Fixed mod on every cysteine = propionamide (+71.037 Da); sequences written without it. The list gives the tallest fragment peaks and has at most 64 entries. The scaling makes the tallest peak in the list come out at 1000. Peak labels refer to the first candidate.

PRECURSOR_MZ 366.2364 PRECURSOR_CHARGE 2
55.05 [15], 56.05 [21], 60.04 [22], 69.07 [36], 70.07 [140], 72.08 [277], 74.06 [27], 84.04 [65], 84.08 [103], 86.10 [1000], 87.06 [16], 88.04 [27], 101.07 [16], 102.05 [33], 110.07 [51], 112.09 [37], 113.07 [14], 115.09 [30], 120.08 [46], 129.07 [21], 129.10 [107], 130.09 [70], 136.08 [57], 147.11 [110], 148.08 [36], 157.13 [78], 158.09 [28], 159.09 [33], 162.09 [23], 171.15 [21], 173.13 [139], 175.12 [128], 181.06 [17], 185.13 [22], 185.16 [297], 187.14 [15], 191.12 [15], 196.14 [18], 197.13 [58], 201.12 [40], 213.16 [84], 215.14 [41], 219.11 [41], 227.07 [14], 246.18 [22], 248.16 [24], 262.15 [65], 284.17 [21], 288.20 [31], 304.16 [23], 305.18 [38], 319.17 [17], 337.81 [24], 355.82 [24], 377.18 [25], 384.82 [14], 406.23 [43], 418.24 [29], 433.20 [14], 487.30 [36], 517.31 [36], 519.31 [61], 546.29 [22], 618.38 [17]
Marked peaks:
72.08 → imm(V)
74.06 → imm(T)
84.08 → imm(K-NH3)
86.10 → imm(L/I)
129.10 → y1-H2O
130.09 → y1-NH3
147.11 → y1
185.16 → a2
187.14 → int LT-CO
197.13 → int LT-H2O
213.16 → b2
215.14 → int LT
248.16 → y2
305.18 → y3
406.23 → y4
519.31 → y5
618.38 → y6
Call: IVLTGTK
How sure: almost certain, 99%
Modified residues: none
Elemental formula: C33H62N8O10
Calculated mass: 730.4589 Da
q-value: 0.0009
From protein: Perilipin-4 (PLIN4, Q96Q06)
Protein positions: 460-466
Precursor neutral mass: 730.458 Da
Order taken from the database: none

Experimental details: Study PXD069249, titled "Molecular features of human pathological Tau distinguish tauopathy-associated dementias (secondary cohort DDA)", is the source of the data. The specimen is from Homo sapiens. Proteins were cut into peptides with trypsin. The instrument in this experiment was Q Exactive HF; ions were fragmented by HCD.